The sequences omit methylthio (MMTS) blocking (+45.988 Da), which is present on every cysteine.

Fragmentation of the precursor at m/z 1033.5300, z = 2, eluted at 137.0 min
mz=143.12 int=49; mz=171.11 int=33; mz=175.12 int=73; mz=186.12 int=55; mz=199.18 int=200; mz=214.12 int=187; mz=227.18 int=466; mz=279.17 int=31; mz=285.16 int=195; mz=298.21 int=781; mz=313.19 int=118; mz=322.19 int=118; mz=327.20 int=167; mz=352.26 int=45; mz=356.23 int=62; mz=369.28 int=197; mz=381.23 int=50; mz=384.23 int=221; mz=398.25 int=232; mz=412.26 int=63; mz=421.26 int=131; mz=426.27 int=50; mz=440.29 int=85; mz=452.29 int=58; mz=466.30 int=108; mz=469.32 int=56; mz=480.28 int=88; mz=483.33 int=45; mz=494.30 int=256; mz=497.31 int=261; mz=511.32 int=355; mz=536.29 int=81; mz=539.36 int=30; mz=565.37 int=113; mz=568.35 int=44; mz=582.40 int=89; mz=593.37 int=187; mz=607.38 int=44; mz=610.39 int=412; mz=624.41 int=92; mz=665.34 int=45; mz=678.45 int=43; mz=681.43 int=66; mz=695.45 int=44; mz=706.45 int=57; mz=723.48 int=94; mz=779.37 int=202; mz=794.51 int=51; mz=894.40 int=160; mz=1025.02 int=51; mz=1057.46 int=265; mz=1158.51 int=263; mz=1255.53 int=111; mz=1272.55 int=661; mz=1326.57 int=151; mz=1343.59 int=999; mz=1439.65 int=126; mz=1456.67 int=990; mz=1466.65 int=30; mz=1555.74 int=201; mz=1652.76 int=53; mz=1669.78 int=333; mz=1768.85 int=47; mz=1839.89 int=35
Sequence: LLAVNVLANTYDNEDVFR (99%)
Chemical formula: C92H144N24O30; Calculated mass: 2065.0480 Da; Precursor error: -1.2 ppm; Share of listed intensity explained: 81%; Backbone bonds with an ion: 14 of 17; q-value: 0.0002; Neutral mass: 2065.045 Da; Cleavage: one end was not made by the enzyme; Residues the ladder does not order: N13-D15
Peak annotations: internal AV-CO 143.12; internal AV 171.11; y1 175.12; internal VN-CO 186.12; a2 199.18; internal VN 214.12; b2 227.18; internal AVN 285.16; b3 298.21; internal VNV 313.19; y2 322.19; internal NVL 327.20; internal AVNV 384.23; y3 421.26; internal VNVL 426.27; a5 483.33; b5-NH3 494.30; b5 511.32; b6-NH3 593.37; b6 610.39; b7-NH3 706.45; b7 723.48; y6 779.37; b8 794.51; y7 894.40; p-NH3²⁺ 1025.02; y8 1057.46; y9 1158.51; y10-NH3 1255.53; y10 1272.55; y11-NH3 1326.57; y11 1343.59; y12-NH3 1439.65; y12 1456.67; y13 1555.74; y14-NH3 1652.76; y14 1669.78; y15 1768.85; y16 1839.89

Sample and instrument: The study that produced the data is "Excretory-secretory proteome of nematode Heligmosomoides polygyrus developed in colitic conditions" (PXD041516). The specimen is from Heligmosomoides polygyrus bakeri. Conditions of this sample: material: excretory-secretory products; time: L4 stage (6 days post infection). Protease used: trypsin. The mass spectrometer used for acquisition was LTQ Orbitrap Elite.